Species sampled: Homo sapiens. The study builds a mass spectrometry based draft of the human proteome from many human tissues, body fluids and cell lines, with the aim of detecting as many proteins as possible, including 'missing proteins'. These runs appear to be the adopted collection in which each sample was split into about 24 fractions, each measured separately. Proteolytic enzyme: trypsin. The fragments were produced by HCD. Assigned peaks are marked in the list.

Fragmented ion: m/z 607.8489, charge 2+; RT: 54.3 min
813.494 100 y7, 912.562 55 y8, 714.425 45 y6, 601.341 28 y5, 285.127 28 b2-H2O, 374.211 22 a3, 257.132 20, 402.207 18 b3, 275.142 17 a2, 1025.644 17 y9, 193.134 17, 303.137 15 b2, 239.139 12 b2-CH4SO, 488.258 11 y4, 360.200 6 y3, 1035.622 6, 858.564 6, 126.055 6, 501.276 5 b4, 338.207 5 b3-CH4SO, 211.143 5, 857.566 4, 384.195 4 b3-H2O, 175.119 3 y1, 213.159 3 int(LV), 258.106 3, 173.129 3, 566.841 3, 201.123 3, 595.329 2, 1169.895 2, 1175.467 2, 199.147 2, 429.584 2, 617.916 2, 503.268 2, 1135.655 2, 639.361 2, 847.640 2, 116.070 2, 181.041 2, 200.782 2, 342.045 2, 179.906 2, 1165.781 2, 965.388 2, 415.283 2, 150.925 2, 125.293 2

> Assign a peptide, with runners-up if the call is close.
(ac)-M(ox)LVVLLQANR (0.99)